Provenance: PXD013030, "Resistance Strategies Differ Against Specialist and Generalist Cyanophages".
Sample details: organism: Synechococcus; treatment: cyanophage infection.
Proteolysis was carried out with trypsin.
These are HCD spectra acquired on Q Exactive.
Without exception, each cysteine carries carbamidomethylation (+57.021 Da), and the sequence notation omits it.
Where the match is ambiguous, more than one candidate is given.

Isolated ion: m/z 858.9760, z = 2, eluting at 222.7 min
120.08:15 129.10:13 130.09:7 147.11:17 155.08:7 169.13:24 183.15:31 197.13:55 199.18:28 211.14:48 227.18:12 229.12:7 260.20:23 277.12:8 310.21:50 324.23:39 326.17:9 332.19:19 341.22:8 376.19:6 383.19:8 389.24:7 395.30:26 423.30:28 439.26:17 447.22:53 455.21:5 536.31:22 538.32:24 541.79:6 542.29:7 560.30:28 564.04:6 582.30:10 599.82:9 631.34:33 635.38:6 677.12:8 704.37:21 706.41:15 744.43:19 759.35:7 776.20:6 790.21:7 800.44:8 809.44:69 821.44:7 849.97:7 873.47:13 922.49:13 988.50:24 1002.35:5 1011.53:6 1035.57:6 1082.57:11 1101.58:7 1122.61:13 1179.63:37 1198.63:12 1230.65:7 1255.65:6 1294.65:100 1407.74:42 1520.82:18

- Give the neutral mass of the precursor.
  Evaluating 2 × (m/z − 1.00728) gives 1715.937 Da.

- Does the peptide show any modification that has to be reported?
  Yes, the peptide has deamidation on N5.

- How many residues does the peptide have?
  Number of residues: 16.

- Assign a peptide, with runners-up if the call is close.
  1) VPLLN[Deamidated]GSLTDAVFELK (99%)

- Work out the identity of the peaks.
  1294.65,y12
809.44,y15 2+
197.13,b2
310.21,b3
211.14,PL internal
1407.74,y13
324.23,PLL internal
1179.63,y11
183.15,PL-CO internal
199.18,LL-CO internal
423.30,b4
395.30,a4
169.13,a2
538.32,b5
260.20,y2
536.31,y4
704.37,y13 2+
1520.82,y14
439.26,PLLN[Deamidated] internal
147.11,y1
706.41,y6
120.08,imm(F)
129.10,y1-H2O
922.49,y8
1122.61,y10
227.18,LL internal
1082.57,b11
800.44,y15-H2O 2+
277.12,FE internal
130.09,y1-NH3
849.97,prec-H2O 2+
229.12,LN[Deamidated] internal
389.24,y3
821.44,y7
1035.57,y9
376.19,VFE internal
635.38,y5
1011.53,b10